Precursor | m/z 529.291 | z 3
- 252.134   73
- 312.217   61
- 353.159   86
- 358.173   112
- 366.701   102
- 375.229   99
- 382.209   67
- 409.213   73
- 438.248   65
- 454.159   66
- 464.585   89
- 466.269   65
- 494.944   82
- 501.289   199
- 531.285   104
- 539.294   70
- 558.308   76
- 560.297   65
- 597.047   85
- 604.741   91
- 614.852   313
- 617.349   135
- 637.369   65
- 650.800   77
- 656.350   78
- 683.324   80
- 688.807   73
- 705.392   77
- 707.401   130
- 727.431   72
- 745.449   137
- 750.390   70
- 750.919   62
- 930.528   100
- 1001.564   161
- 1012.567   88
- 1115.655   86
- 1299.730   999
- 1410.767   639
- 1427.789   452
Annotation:
b4 358.173
y3 375.229
y9++ 501.289
y11++ 614.852
y5 617.349
y13-H2O++ 705.392
y6-H2O 727.431
y6 745.449
y8 930.528
y9 1001.564
y12 1299.730
y13-NH3 1410.767
y13 1427.789
Putative peptide: SAQANLANAKLEVEK
Assignment confidence: 99%
Molecular formula: C67H116N20O24 | Theoretical neutral mass: 1584.8471 Da | Cleavages seen: 8 of 14 | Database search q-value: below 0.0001 | Order taken from the database: S1-A2, N5-L6, N8-A9, L11-E12, V13-K15

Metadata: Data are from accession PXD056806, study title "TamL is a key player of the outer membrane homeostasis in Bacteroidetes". The analysed material came from Flavobacterium johnsoniae. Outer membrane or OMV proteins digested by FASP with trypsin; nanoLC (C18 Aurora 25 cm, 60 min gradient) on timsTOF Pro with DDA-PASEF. Sample details: medium: CYE medium. Cleaved with trypsin. These spectra were measured on timsTOF Pro.